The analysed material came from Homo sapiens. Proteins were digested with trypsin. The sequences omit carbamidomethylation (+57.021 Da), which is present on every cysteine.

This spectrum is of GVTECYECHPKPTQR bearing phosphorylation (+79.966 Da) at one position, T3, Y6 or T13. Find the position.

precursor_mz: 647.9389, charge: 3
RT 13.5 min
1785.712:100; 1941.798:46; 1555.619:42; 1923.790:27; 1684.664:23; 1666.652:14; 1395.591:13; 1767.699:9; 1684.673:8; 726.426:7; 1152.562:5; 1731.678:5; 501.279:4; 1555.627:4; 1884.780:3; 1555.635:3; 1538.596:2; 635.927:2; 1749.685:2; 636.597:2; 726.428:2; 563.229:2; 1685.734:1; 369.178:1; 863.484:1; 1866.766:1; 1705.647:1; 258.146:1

Site = Y6; peptide = GVTECY[+79.9663]ECHPKPTQR. It is Y6, and not T3, that fits y_10 at 1395.591, y_11 at 1555.619 and y_12 at 1684.664. The site that agrees with y_4 at 501.279, y_6 at 726.426 and y_9 at 1152.562 is Y6 and not T13.

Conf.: near certain, 99%
Annotated peaks: 1785.712 [y_13], 1941.798 [prec], 1555.619 [y_11], 1684.664 [y_12], 1666.652 [y_12-H2O], 1395.591 [y_10], 1767.699 [b_14], 726.426 [y_6], 1152.562 [y_9], 501.279 [y_4], 1884.780 [y_14], 1538.596 [b_12], 1749.685 [b_14-H2O], 369.178 [b_4-H2O], 863.484 [y_7], 1866.766 [y_14-H2O], 258.146 [b_3]